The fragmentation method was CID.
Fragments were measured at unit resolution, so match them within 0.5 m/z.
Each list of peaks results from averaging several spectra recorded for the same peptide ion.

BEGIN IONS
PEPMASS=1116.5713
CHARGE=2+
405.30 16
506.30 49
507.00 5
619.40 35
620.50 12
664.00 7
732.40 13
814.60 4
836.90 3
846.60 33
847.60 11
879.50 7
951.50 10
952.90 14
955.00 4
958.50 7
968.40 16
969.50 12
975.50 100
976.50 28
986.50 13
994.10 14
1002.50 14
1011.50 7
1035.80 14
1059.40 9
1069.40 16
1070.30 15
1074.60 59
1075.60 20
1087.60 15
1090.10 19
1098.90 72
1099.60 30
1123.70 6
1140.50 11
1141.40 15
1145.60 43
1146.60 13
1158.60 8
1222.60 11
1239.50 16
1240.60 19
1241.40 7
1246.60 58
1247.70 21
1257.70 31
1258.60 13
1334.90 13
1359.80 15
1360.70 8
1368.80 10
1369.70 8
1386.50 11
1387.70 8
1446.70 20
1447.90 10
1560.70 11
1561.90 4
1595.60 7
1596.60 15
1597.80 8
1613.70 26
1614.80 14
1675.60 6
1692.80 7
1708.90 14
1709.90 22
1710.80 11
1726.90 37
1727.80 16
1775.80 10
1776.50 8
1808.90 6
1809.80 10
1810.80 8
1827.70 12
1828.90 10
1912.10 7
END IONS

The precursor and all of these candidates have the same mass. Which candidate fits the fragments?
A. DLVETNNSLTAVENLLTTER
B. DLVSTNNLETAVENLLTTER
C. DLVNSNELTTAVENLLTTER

The answer is A, DLVETNNSLTAVENLLTTER.

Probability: 99%
Marked peaks: 405.30 [y(3)] | 506.30 [y(4)] | 619.40 [y(5)] | 620.50 [y(5)+i] | 732.40 [y(6)] | 846.60 [y(7)] | 847.60 [y(7)+i] | 879.50 [y(16)-H2O^2] | 952.90 [y(17)^2] | 968.40 [b(9)-H2O] | 975.50 [y(8)] | 976.50 [y(8)+i] | 986.50 [b(9)] | 1002.50 [y(18)^2] | 1074.60 [y(9)] | 1075.60 [y(9)+i] | 1087.60 [b(10)] | 1140.50 [b(11)-H2O] | 1145.60 [y(10)] | 1146.60 [y(10)+i] | 1158.60 [b(11)] | 1240.60 [b(12)-NH3] | 1241.40 [b(12)-NH3+i] | 1246.60 [y(11)] | 1247.70 [y(11)+i] | 1257.70 [b(12)] | 1258.60 [b(12)+i] | 1359.80 [y(12)] | 1360.70 [y(12)+i] | 1446.70 [y(13)] | 1560.70 [y(14)] | 1613.70 [b(15)] | 1614.80 [b(15)+i] | 1708.90 [b(16)-H2O] | 1709.90 [b(16)-NH3] | 1710.80 [b(16)-NH3+i] | 1726.90 [b(16)] | 1727.80 [b(16)+i] | 1775.80 [y(16)] | 1912.10 [b(18)-NH3]